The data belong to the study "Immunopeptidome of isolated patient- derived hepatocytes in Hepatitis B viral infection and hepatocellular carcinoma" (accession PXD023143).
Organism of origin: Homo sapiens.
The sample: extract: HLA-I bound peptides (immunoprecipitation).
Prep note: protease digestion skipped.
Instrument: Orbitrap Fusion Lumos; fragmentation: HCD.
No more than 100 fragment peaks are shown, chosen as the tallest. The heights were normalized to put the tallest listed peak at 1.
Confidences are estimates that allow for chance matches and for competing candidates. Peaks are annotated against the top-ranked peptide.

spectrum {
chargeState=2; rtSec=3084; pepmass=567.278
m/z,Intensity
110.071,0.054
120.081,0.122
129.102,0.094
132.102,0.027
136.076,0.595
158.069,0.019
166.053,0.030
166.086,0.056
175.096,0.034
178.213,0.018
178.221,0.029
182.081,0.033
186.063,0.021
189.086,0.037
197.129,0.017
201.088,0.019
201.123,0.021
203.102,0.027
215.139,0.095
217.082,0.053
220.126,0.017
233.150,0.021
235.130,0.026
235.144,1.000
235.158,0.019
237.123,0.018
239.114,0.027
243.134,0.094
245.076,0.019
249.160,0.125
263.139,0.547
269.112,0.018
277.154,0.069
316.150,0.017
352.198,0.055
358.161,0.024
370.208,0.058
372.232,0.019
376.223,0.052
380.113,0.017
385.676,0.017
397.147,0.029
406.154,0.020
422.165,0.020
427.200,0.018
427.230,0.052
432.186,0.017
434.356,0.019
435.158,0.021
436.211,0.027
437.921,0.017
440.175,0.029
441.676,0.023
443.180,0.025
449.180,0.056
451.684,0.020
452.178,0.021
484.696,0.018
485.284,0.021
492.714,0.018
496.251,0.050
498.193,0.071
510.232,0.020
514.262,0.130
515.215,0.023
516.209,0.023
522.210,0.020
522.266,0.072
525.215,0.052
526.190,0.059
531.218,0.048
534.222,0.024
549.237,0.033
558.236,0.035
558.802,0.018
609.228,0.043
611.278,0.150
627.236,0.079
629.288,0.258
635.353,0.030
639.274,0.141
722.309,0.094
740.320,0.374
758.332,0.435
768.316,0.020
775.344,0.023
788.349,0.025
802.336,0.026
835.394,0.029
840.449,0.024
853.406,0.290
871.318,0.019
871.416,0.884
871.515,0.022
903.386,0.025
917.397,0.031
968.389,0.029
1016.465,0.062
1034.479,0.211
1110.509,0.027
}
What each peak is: 132.102: y1 | 233.150: y2 | 370.208: y3 | 427.230: y4 | 514.262: y5 | 629.288: y6 | 758.332: y7 | 871.416: y8 | 436.211: y8²⁺ | 1034.479: y9 | 263.139: b2 | 376.223: b3 | 215.139: y2-H2O | 352.198: y3-H2O | 496.251: y5-H2O | 611.278: y6-H2O | 740.320: y7-H2O | 853.406: y8-H2O | 1016.465: y9-H2O | 235.144: a2 | 217.082: ED-CO internal | 239.114: HT internal | 243.134: LE internal | 245.076: ED internal | 249.160: YL-CO internal | 277.154: YL internal | 358.161: LED internal | 397.147: DSGH internal | 110.071: immonium H | 136.076: immonium Y
Plausible peptides: {"VYLEDSGHTL": "almost certain"}
Mods: none | Chemical formula: C50H76N12O18 | Calculated mass: 1132.5401 Da | Bonds covered: 9 of 9 | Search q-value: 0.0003 | Source protein: Peroxiredoxin-4 (PRDX4, Q13162) | Residues: 190-199 | Protein's organism: Homo sapiens | Neutral mass: 1132.541 Da | Order not shown by the fragments: none